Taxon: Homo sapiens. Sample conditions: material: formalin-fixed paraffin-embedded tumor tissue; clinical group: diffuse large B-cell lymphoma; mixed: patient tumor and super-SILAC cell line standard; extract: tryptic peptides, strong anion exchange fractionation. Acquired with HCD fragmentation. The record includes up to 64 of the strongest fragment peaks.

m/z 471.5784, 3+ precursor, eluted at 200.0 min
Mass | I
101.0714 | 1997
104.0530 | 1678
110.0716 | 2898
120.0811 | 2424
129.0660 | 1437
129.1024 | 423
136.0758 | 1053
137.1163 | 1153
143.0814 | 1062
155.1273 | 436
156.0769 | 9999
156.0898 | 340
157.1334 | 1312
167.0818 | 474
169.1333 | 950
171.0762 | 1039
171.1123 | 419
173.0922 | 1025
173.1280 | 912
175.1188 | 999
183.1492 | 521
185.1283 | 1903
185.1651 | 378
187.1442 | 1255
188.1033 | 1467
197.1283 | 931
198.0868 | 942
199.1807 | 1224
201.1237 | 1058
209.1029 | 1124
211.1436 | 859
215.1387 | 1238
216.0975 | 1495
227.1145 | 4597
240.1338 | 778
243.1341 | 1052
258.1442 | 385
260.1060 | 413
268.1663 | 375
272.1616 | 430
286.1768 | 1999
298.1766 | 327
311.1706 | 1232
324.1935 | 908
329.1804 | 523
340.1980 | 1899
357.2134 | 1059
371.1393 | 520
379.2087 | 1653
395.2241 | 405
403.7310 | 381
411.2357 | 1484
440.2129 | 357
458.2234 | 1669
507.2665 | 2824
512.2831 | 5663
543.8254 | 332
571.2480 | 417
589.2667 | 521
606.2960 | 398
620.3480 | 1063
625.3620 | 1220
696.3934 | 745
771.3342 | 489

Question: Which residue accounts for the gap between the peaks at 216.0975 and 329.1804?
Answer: Spacing 113.0829 -> leucine or isoleucine (L/I), residue mass 113.0841.

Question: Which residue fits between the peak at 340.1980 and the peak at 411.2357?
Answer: The difference is 71.0377, which corresponds to alanine (A), residue mass 71.0371.

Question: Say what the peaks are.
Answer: 156.0769 y1 +H | 227.1145 y2 +A | 340.1980 y3 +L | 411.2357 y4 +A | 512.2831 y5 +T | 625.3620 y6 +I | 696.3934 y7 +A | 216.0975 b2 +NT | 329.1804 b3 +I | 458.2234 b4 +E | 589.2667 b5 +M | 209.1029 y2-18 | 403.7310 y8-18(2+) | 198.0868 b2-18 | 311.1706 b3-18 | 440.2129 b4-18 | 571.2480 b5-18 | 771.3342 b7-17 | 188.1033 a2 | 157.1334 internal AI-28 | 173.0922 internal TA | 185.1283 internal AI | 187.1442 internal TI-28 | 197.1283 internal TI-18 | 215.1387 internal TI | 243.1341 internal IE | 260.1060 internal MQ | 268.1663 internal AIT-18 | 286.1768 internal AIT | 357.2134 internal AITA | 101.0714 imm Q | 104.0530 imm M | 110.0716 imm H

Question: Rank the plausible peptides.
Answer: NTIEMQAITALAH (99%)

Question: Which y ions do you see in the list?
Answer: y1, y2, y3, y4, y5, y6 and y7.

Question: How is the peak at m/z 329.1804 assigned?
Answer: m/z 329.1804 is b3: the first 3 residues (NTI), charge 1+.

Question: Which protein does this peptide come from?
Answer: GTP-binding protein 4 (GTPBP4, Q9BZE4), residues 234 to 246.